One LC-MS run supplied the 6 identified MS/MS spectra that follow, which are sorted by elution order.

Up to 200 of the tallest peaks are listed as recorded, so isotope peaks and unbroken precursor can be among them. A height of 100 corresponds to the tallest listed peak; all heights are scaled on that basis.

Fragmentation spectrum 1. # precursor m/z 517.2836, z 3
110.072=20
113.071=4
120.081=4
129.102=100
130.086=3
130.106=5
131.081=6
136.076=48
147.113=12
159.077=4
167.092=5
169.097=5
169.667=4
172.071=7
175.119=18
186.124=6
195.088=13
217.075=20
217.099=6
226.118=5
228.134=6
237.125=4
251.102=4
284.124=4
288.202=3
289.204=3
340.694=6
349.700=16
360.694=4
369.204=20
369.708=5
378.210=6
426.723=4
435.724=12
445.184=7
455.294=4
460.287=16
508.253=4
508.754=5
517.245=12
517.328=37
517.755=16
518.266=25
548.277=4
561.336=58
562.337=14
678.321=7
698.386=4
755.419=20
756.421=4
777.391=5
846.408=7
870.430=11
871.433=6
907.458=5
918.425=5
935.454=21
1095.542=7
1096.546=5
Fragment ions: y1 (147.113), y2 2+ (131.081), y9 (1095.542), y9 2+ (548.277), b4 (455.294), y1-H2O (129.102), y1-NH3 (130.086), imm. F (120.081), y1-H2O isotope (130.106), y9 isotope (1096.546)
Top hit: KINVPGEKEFFNK - 90%

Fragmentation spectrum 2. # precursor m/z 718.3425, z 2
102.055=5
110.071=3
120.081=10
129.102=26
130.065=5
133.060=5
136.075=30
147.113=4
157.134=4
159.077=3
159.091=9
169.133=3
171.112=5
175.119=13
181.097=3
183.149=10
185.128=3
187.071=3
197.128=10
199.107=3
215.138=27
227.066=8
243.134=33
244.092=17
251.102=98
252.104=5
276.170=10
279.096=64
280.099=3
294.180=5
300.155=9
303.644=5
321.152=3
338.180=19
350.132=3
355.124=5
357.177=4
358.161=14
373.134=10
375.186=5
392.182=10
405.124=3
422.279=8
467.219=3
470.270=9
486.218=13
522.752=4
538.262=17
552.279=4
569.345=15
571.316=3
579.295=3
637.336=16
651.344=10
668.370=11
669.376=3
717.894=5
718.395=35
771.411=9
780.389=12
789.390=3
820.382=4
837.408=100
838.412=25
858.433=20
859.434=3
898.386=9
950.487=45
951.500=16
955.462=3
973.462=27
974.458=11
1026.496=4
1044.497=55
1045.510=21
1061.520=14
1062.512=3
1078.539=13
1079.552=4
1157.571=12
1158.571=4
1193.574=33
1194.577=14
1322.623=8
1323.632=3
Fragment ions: y1 (147.113), y2 (294.180), y3 (422.279), y4 (569.345), y6 (771.411), y7 (858.433), y8 (973.462), y9 (1044.497), y9 2+ (522.752), y10 (1157.571), y10 2+ (579.295), b2 (279.096), b3 (392.182), y1-H2O (129.102), y2-H2O (276.170), y8-H2O (955.462), y9-H2O (1026.496), a2 (251.102), internal IAD (300.155), internal SDF (350.132), internal DSSD (405.124), internal DFKF (538.262), imm. F (120.081), imm. Y (136.075), a2 isotope (252.104), b2 isotope (280.099), y7 isotope (859.434), y8 isotope (974.458), y9 isotope (1045.510), y10 isotope (1158.571)
Top hit: DYIADSSDFKFK - 99%

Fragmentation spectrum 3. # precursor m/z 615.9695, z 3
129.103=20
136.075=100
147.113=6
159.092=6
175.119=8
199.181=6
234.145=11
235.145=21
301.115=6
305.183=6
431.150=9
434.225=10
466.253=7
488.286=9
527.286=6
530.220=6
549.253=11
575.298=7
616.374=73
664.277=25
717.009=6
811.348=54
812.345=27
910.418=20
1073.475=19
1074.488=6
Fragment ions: y1 (147.113), y2 (234.145), y3 (305.183), y4 (434.225), y5 (549.253), y6 (664.277), y7 (811.348), y8 (910.418), y9 (1073.475), b5 (527.286), y1-H2O (129.103), a2 (199.181), internal GNE (301.115), imm. Y (136.075), y7 isotope (812.345)
Top hit: IIGNEFVYVFDDEASK - 99%

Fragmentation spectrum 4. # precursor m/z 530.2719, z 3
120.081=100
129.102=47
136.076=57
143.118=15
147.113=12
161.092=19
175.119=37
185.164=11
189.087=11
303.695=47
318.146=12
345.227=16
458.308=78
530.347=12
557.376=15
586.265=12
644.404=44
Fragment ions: y1 (175.119), y3 (345.227), y4 (458.308), y5 (557.376), y6 (644.404), b2 (189.087), b3-H2O (318.146), a2 (161.092), imm. F (120.081), imm. Y (136.076)
Top hit: TSFIDYAM(ox)SVIVAR - 90%

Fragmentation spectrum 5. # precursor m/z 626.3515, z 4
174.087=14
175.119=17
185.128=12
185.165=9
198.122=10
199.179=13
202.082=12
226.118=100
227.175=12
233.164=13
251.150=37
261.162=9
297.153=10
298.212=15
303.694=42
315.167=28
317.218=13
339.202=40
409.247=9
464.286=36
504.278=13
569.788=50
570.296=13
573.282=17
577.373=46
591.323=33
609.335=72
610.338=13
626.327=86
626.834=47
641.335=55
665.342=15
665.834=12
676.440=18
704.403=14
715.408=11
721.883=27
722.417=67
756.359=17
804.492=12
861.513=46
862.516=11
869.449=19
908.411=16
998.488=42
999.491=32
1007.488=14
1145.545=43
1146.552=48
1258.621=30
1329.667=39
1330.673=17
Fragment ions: y1 (175.119), y4 (504.278), y5 (641.335), y6 (756.359), y7 (869.449), y8 (998.488), y9 (1145.545), y9 2+ (573.282), y11 (1329.667), y11 2+ (665.342), y12 2+ (721.883), b2 (251.150), b6 (609.335), b7 (722.417), b6-H2O (591.323), b7-H2O (704.403), internal AI (185.128), internal PQ-CO (198.122), internal II-CO (199.179), internal PQ (226.118), internal II (227.175), internal LF-CO (233.164), internal LF (261.162), internal IIA (298.212), internal IPQ (339.202), b6 isotope (610.338), y8 isotope (999.491), y9 isotope (1146.552), y11 isotope (1330.673)
Top hit: IHTSVAIPQIIALFELDHSIER - 99%

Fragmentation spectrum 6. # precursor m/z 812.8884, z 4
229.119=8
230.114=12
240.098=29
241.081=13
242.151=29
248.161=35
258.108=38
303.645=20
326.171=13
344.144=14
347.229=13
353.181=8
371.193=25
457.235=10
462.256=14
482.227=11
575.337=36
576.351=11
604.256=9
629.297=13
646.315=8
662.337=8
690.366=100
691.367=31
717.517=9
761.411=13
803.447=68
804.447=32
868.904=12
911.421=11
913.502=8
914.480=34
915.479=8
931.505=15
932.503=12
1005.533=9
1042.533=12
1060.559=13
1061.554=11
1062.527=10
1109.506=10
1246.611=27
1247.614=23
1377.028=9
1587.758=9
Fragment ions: y2 (248.161), y3 (347.229), y4 (462.256), y5 (575.337), y6 (690.366), y7 (803.447), y8 (931.505), y9 (1060.559), y11 (1246.611), b2 (258.108), b3 (371.193), b5 (646.315), y8-H2O (913.502), y8-NH3 (914.480), y9-H2O (1042.533), b2-H2O (240.098), b2-NH3 (241.081), b3-H2O (353.181), b4-NH3 (482.227), b5-NH3 (629.297), b15-H2O 2+ (868.904), a2 (230.114), internal VE (229.119), internal IQ (242.151), internal DLD (344.144), y6 isotope (691.367), y7 isotope (804.447), y8-NH3 isotope (915.479), y8 isotope (932.503), y9 isotope (1061.554), y11 isotope (1247.614)
Top hit: QEIQFADGSVEHLWNTFGEEQIDLDVTK - 90%

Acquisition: Organism of origin: Streptococcus mutans serotype C. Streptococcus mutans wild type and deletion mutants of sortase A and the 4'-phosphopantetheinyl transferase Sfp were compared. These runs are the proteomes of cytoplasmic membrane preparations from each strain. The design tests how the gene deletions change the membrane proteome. Conditions of this sample: material: cytoplasmic membrane; medium: Terleckyj defined medium; genotype: srtA deletion. The protein sample was treated with trypsin for digestion. The peptides were measured on Q Exactive HF.